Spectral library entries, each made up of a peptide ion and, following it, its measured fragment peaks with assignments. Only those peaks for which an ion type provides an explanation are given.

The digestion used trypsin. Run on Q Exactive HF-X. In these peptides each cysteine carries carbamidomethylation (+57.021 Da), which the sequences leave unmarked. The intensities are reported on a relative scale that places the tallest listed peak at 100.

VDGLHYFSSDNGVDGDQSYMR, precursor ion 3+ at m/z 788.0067
101.071[6] imm. Q
110.071[11] imm. H
120.080[6] imm. F
129.102[13] internal GV-28
136.075[9] imm. Y
157.097[4] internal GV
172.071[5] internal NG
173.055[5] internal DG
175.118[23] y(1)
187.107[4] a(2)
215.101[7] b(2)
272.122[7] b(3)
288.082[4] internal DGD
306.158[9] y(2)
423.198[4] internal DGLH
469.224[8] y(3)
494.270[6] a(5)
522.266[11] b(5)
556.254[19] y(4)
637.772[4] b(12)-18^2+
638.269[4] b(12)-17^2+
646.781[11] b(12)^2+
657.332[4] a(6)
667.284[9] y(5)-17
684.312[29] y(5)
685.323[23] b(6)
799.341[8] y(6)
804.397[4] a(7)
832.396[15] b(7)
856.360[46] y(7)
901.408[4] b(8)-18
919.418[4] b(8)
920.416[4] b(8) iso1
953.372[9] y(8)-18
954.363[7] y(8)-17
971.385[100] y(8)
1070.445[6] y(9)
1121.483[9] b(10)
1127.461[6] y(10)
1235.529[4] b(11)
1274.531[4] b(12)-18
1275.518[6] b(12)-17
1292.553[18] b(12)
How sure: 99%